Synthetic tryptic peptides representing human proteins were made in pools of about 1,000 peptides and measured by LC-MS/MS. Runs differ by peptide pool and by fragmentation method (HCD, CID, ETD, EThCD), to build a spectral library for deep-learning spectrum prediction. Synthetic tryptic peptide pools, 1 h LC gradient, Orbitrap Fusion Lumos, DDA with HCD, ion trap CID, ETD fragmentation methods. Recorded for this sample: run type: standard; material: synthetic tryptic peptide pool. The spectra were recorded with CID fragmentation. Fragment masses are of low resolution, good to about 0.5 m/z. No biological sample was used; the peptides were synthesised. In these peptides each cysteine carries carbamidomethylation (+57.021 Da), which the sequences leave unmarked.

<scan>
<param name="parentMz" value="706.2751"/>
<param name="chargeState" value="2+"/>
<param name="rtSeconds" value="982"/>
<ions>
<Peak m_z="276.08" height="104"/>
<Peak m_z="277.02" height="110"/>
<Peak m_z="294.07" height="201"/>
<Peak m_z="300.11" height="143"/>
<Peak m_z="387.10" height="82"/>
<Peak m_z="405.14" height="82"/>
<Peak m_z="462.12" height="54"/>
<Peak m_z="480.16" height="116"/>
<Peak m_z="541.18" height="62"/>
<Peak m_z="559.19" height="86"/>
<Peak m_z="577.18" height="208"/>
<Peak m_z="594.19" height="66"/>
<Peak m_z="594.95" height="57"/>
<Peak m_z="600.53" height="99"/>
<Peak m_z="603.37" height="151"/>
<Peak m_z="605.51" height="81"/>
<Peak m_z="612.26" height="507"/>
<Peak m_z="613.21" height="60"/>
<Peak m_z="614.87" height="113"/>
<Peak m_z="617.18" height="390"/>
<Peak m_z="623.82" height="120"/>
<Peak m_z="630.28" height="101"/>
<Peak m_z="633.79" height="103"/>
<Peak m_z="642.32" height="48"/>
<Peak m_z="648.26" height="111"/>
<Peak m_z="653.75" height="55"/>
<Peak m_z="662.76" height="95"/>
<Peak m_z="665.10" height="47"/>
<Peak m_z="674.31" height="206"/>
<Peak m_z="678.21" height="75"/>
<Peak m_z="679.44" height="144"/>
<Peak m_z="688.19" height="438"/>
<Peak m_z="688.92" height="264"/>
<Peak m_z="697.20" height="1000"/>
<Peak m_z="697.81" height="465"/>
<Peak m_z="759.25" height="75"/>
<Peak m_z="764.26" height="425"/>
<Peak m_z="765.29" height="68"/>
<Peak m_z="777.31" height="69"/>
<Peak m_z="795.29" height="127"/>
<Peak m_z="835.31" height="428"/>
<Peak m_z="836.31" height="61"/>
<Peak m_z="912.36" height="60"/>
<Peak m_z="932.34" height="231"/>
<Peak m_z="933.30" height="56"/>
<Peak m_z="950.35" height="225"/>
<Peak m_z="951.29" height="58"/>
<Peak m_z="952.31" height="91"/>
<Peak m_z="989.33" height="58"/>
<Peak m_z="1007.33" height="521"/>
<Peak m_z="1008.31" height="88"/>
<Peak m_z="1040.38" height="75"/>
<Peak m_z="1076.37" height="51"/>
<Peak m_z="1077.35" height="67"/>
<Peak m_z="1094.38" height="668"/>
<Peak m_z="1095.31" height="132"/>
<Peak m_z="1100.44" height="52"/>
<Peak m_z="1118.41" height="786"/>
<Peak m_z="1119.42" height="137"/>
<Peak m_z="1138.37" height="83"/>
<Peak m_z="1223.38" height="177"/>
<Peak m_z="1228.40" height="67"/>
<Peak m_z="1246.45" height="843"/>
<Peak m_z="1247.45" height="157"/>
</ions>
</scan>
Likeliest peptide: STESGDAFHGEQM(+15.99) - secure
Theoretical neutral mass: 1410.5358 Da | Share of listed intensity explained: 76% | Measured neutral mass: 1410.536 Da | Termini: one end was not made by the enzyme | Residues whose order the peaks leave open: G10-E11
Ions assigned:
- 276.08: y2-H2O
- 277.02: y2-NH3
- 294.07: y2
- 300.11: b3-H2O
- 387.10: b4-H2O
- 405.14: b4
- 480.16: y4
- 559.19: b6-H2O
- 577.18: b6
- 603.37: y11-H2O++
- 612.26: y11++
- 617.18: y5
- 623.82: b12++
- 630.28: b7-H2O
- 648.26: b7
- 653.75: y12-H2O++
- 662.76: y12++
- 697.20: p-H2O++
- 764.26: y6
- 765.29: y6 iso1
- 777.31: b8-H2O
- 795.29: b8
- 835.31: y7
- 836.31: y7 iso1
- 932.34: b9
- 950.35: y8
- 951.29: y8 iso1
- 1007.33: y9
- 1008.31: y9 iso1
- 1076.37: y10-H2O
- 1077.35: y10-NH3
- 1094.38: y10
- 1095.31: y10 iso1
- 1100.44: b11-H2O
- 1118.41: b11
- 1119.42: b11 iso1
- 1223.38: y11
- 1228.40: b12-H2O
- 1246.45: b12
- 1247.45: b12 iso1